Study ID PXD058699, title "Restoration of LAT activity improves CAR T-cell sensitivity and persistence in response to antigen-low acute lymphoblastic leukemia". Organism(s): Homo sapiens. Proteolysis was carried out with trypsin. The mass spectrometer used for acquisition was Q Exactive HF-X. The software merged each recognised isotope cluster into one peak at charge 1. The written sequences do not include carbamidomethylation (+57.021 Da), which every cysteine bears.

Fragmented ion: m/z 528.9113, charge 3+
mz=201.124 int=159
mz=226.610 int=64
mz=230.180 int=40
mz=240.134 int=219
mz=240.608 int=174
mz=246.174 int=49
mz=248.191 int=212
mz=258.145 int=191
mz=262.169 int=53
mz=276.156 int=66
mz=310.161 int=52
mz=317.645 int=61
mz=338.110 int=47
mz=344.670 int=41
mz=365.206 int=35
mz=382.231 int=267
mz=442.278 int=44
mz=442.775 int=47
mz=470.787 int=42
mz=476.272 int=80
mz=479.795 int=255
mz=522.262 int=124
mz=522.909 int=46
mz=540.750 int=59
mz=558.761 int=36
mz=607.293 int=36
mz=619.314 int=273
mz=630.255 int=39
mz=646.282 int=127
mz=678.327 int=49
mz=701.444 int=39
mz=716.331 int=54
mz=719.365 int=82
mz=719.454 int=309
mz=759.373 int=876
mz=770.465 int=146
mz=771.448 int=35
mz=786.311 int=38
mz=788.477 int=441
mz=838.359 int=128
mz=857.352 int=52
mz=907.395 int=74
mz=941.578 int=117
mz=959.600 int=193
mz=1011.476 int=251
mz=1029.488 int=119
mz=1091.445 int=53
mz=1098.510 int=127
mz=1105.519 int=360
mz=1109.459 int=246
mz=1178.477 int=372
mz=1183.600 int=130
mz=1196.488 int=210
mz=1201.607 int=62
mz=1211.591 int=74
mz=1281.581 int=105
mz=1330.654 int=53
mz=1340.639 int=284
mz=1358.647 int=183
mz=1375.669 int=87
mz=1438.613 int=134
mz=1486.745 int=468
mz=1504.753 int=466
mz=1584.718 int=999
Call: RRS(ph)PGLCSDSLEK
Confidence: 99%
Mods: phosphorylation on S3 | Theoretical neutral mass: 1583.7127 Da | Mass error: -0.4 ppm | Explained intensity: 43% | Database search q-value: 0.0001 | Precursor neutral mass: 1583.712 Da | Order taken from the database: R1-S3, P4-G5, S8-D9
Fragment ions: 240.608 is b3++, 258.145 is y2-H2O, 276.156 is y2, 317.645 is b5++, 382.231 is b3-H3PO4, 476.272 is y4, 522.909 is precursor-H2O+++, 630.255 is internal PGLCSD, 646.282 is b11-H2O++, 678.327 is y6, 838.359 is y7, 907.395 is b7, 1011.476 is b9-H3PO4, 1091.445 is b9-H2O, 1098.510 is b10-H3PO4, 1105.519 is y10, 1109.459 is b9, 1178.477 is b10-H2O, 1196.488 is b10, 1211.591 is b11-H3PO4, 1330.654 is y12-H3PO4, 1340.639 is b12-H3PO4, 1438.613 is b12, 1584.718 is precursor